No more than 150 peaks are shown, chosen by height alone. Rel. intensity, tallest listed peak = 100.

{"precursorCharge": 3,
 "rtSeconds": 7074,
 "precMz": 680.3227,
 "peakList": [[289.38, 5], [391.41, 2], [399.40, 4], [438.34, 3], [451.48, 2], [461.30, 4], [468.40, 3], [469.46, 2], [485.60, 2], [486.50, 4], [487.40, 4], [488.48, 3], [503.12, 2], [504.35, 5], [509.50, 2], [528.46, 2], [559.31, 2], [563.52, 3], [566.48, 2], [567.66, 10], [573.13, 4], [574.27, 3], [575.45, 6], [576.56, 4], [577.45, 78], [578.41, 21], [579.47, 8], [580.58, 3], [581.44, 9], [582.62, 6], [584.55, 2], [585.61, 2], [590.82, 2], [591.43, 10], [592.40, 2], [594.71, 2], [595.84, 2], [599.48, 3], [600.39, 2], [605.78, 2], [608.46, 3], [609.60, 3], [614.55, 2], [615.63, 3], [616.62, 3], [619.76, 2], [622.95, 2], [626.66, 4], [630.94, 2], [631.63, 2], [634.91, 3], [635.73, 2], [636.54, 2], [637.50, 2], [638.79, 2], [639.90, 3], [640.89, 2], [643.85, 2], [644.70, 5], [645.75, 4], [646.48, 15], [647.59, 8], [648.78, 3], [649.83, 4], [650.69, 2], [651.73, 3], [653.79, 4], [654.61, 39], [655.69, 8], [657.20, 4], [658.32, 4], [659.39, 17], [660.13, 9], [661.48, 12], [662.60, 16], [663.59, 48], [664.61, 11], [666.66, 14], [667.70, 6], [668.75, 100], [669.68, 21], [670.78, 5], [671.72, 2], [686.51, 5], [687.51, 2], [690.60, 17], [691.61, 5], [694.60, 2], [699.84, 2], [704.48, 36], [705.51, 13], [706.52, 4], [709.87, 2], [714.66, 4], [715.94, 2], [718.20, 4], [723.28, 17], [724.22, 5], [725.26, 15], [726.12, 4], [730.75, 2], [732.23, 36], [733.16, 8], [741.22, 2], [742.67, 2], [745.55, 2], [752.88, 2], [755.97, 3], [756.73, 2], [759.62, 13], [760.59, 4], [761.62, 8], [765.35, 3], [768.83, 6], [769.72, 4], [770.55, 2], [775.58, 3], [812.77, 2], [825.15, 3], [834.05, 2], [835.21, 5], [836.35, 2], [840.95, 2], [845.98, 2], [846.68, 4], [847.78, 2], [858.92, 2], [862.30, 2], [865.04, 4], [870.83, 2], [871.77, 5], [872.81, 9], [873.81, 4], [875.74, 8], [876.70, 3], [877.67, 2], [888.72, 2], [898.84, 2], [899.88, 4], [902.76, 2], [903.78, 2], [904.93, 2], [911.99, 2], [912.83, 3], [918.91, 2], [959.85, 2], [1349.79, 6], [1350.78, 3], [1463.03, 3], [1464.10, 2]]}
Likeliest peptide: TDC[+71.0371]LSLPSFENAIPM[+15.9949]GEK
ID confidence: 0.55
Could also be: TDC[+71.0371]LSLPSFENAIP[+15.9949]MGEK, probability 0.20; anything else, probability 0.25
The doubt is over which residue is modified.
Measured neutral mass: 2037.946 Da
Peaks accounted for (best match): 668.75 (y12++), 577.45 (y5+), 732.23 (b13++), 704.48 (b6+), 578.41 (y5+ iso1), 659.39 (y12-H2O++), 723.28 (b13-H2O++), 690.60 (y6+), 725.26 (y13++), 666.66 (b12-H2O++), 705.51 (b6+ iso1), 759.62 (y14-H2O++), 591.43 (b5+), 567.66 (y10-H2O++), 761.62 (y7+), 1349.79 (b12+), 691.61 (y6+ iso1), 504.35 (b4+), 1350.78 (b12+ iso1), 391.41 (b3+), 592.40 (b5+ iso1)

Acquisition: Sample: Homo sapiens. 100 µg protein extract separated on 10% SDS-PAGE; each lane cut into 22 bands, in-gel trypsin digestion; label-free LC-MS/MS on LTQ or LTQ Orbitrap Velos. Sample conditions: material: carotid atherosclerotic plaque tissue; clinical group: carotid atherosclerosis; method: SDS-PAGE in-gel tryptic digest, label-free LC-MS/MS; fraction: gel band 3. The sample was digested using trypsin. Fragmentation was done with CID. Fragments were measured at unit resolution, so match them within 0.5 m/z.